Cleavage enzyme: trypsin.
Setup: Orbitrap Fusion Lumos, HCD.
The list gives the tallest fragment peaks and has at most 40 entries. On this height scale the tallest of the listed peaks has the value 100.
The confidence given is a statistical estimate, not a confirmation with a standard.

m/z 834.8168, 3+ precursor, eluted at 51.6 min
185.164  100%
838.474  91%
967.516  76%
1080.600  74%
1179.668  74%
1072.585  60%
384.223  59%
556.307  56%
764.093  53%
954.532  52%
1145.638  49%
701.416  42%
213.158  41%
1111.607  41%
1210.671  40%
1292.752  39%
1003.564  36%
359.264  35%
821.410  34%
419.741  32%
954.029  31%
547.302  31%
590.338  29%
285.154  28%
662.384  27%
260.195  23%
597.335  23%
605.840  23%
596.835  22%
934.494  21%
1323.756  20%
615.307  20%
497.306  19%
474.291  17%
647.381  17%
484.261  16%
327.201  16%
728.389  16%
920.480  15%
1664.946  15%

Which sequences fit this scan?
VINGLVDKGNTVIVIEHNLDVIK (confidence 99%)

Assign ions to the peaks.
y(2) at 260.195 | y(3) at 359.264 | y(4) at 474.291 | y(6) at 701.416 | y(7) at 838.474 | y(7)++ at 419.741 | y(8) at 967.516 | y(8)++ at 484.261 | y(9) at 1080.600 | y(10) at 1179.668 | y(10)++ at 590.338 | y(11) at 1292.752 | y(17)++ at 954.029 | y(18)++ at 1003.564 | y(21)++ at 1145.638 | y(21)+++ at 764.093 | b(2) at 213.158 | b(3) at 327.201 | b(4) at 384.223 | b(5) at 497.306 | b(11) at 1111.607 | b(11)++ at 556.307 | b(12) at 1210.671 | b(12)++ at 605.840 | b(13) at 1323.756 | b(13)++ at 662.384 | b(16) at 1664.946 | b(20)++ at 1072.585 | b(11)-H2O++ at 547.302 | b(12)-H2O++ at 596.835 | a(2) at 185.164 | int(ING) at 285.154 | b(12)-H2O++ isotope at 597.335 | y(17)++ isotope at 954.532